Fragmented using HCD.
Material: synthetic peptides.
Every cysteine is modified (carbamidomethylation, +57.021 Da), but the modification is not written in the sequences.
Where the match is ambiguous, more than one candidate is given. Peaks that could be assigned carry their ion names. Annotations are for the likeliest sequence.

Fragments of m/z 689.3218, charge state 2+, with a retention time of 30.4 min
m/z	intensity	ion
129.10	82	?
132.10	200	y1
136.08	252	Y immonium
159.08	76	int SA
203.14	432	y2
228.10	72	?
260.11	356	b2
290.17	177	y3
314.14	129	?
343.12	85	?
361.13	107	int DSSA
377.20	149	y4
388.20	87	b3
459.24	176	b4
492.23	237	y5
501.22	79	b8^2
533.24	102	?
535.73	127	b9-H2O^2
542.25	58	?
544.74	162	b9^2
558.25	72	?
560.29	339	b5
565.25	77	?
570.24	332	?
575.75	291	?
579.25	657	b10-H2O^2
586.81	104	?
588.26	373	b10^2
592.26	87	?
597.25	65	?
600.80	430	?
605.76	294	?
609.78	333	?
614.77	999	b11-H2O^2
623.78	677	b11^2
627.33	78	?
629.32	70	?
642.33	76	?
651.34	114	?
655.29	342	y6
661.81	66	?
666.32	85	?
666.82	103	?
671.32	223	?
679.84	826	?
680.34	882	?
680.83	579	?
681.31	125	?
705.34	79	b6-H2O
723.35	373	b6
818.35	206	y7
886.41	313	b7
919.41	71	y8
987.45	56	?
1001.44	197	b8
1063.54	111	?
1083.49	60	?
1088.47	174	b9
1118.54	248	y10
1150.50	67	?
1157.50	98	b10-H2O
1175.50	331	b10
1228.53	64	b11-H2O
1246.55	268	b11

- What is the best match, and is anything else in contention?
  MQKATYYDSSAI
Est. probability: 0.99

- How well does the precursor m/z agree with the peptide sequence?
  The calculated m/z is 689.3214, so the error is +0.6 ppm.

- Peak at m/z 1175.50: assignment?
  That peak, m/z 1175.50, is b10: the first 10 residues (MQKATYYDSS), charge 1+.